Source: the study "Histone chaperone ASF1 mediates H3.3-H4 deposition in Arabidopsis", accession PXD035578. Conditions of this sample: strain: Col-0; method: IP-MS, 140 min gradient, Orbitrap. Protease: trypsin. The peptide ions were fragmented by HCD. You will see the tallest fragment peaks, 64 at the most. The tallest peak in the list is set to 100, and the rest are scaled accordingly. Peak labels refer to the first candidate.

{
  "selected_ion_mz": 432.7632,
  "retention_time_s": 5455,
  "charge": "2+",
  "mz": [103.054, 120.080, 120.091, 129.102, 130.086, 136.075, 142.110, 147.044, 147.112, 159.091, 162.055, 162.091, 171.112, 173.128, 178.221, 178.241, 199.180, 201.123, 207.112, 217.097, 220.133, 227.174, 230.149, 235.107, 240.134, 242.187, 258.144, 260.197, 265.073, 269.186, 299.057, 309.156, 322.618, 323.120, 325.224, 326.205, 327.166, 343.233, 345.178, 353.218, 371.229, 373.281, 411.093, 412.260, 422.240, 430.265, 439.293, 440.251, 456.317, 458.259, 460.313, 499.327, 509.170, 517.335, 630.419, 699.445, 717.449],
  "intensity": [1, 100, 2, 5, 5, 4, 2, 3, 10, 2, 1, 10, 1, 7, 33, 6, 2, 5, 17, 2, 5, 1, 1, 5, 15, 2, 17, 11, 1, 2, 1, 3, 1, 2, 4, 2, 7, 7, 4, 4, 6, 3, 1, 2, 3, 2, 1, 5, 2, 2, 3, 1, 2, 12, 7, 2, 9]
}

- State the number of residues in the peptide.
  The peptide has 8 residues.

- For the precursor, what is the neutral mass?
  The calculation (m/z − 1.00728) × 2 returns 863.512 Da.

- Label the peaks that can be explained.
  - 147.112: y1 +K
- 260.197: y2 +I
- 373.281: y3 +L
- 460.313: y4 +S
- 517.335: y5 +G
- 630.419: y6 +I
- 717.449: y7 +S
- 235.107: b2 +FS
- 129.102: y1-H2O
- 130.086: y1-NH3
- 242.187: y2-H2O
- 499.327: y5-H2O
- 699.445: y7-H2O
- 217.097: b2-H2O
- 207.112: a2
- 171.112: internal IG
- 173.128: internal SI-CO
- 199.180: internal LI-CO
- 201.123: internal SI
- 227.174: internal LI
- 240.134: internal SIG-H2O
- 258.144: internal SIG
- 345.178: internal SIGS
- 371.229: internal IGSL
- 120.080: immonium F

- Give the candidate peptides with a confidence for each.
  FSIGSLIK
Probability correct: 99%

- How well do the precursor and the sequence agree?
  The error is +0.2 ppm relative to the theoretical m/z of 432.7631.